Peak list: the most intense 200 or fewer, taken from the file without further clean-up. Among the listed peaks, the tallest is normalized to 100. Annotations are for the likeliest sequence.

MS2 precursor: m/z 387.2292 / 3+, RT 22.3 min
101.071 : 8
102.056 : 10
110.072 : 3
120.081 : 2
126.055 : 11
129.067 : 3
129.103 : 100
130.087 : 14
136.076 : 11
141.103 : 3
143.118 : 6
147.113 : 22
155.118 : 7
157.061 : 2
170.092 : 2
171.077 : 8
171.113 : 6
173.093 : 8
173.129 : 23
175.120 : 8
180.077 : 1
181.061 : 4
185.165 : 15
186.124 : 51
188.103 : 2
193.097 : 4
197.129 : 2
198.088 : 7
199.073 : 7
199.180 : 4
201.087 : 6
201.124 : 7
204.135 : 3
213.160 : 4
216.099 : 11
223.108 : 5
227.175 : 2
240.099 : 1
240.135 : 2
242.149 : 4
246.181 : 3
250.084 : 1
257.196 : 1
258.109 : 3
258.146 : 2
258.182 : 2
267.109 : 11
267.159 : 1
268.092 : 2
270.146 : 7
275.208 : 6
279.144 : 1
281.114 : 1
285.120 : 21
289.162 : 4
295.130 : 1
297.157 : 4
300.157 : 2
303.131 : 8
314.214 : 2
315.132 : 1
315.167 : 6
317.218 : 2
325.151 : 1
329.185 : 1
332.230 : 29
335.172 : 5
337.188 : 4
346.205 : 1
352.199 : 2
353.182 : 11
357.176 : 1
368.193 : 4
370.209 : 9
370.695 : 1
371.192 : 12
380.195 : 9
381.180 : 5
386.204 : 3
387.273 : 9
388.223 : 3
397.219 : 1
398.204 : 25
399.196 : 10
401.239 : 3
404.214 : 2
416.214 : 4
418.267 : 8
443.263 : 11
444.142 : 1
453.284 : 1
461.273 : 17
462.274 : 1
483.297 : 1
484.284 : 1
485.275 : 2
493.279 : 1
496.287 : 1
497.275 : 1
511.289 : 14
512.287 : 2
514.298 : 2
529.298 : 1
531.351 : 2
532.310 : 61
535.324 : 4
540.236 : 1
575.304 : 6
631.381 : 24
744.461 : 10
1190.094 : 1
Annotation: 147.113 = y1, 275.208 = y2, 332.230 = y3, 461.273 = y4, 532.310 = y5, 631.381 = y6, 744.461 = y7, 216.099 = b2, 303.131 = b3, 416.214 = b4, 529.298 = b5, 129.103 = y1-H2O, 130.087 = y1-NH3, 257.196 = y2-H2O, 258.182 = y2-NH3, 443.263 = y4-H2O, 514.298 = y5-H2O, 258.146 = y5-NH3++, 198.088 = b2-H2O, 199.073 = b2-NH3, 285.120 = b3-H2O, 398.204 = b4-H2O, 511.289 = b5-H2O, 101.071 = a1, 188.103 = a2, 388.223 = a4, 240.099 = AEG-H2O internal, 258.109 = AEG internal, 297.157 = EGK-H2O internal, 300.157 = VAE internal, 315.167 = EGK internal, 386.204 = AEGK internal, 401.239 = SSIL internal, 102.056 = immonium E, 462.274 = y4 13C, 512.287 = b5-H2O 13C
Suggested sequence: QSSILVAEGKK
Confidence: high
PTMs: none | Molecular formula: C50H90N14O17 | Calculated monoisotopic mass: 1158.6608 Da | Mass error: +4.2 ppm | Matched intensity: 54% | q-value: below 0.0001 | Measured neutral mass: 1158.666 Da | Residues whose order the peaks leave open: Q1-S2
Likely co-fragmented peptide: NELTAVK, 2+, precursor 387.72. Ions: 246.181 = y2, 317.218 = y3, 357.176 = b3, 418.267 = y4, 531.351 = y5

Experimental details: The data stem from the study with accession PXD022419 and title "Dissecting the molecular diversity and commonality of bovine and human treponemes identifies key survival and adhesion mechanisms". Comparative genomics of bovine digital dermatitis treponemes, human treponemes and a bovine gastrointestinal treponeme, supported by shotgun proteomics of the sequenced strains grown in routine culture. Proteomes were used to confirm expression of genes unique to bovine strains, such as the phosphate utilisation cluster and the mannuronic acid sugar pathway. The sample: material: cell pellet. Peptides were generated by digestion with trypsin. Acquisition instrument: Q Exactive.